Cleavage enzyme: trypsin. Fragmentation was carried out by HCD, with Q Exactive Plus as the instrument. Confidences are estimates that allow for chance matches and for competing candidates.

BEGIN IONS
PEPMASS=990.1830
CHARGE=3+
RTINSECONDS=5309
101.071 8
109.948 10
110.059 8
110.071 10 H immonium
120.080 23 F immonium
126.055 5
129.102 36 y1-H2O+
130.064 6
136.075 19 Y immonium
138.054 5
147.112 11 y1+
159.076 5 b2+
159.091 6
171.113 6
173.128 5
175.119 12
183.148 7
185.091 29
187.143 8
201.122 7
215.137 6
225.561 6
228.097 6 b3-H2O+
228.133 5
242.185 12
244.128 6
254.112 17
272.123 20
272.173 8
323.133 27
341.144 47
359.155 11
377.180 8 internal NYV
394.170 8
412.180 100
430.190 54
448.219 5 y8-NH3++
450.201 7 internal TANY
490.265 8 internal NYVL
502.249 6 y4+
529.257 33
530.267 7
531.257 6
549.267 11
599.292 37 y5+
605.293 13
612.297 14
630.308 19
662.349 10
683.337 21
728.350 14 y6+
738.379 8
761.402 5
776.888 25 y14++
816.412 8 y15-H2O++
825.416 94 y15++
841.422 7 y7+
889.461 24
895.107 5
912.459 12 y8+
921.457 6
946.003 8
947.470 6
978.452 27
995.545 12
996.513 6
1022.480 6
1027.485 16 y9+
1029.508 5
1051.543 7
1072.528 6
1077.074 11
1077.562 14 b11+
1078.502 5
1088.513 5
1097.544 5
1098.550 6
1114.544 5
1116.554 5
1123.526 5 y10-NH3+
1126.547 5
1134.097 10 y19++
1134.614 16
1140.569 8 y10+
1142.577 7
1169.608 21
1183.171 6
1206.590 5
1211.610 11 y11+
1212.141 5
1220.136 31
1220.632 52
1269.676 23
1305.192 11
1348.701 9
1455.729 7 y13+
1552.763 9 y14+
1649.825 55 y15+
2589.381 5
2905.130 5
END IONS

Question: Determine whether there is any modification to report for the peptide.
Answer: The answer is yes: a diglycine remnant of ubiquitin on K12.

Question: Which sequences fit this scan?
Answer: ASSAVTANYVLK(+114.04)PPPFALDALEPHMSK
Confidence in the match: 0.99
Runners-up: none

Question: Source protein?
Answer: Superoxide dismutase [Fe] 1, chloroplastic (FSD1, P21276), residues 3 to 29 (shared; other genes: 1).

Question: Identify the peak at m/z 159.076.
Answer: What appears at m/z 159.076 is b2+, namely the first 2 residues (AS), charge 1+.

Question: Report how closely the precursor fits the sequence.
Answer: The calculated m/z is 990.1794, so the error is +3.6 ppm.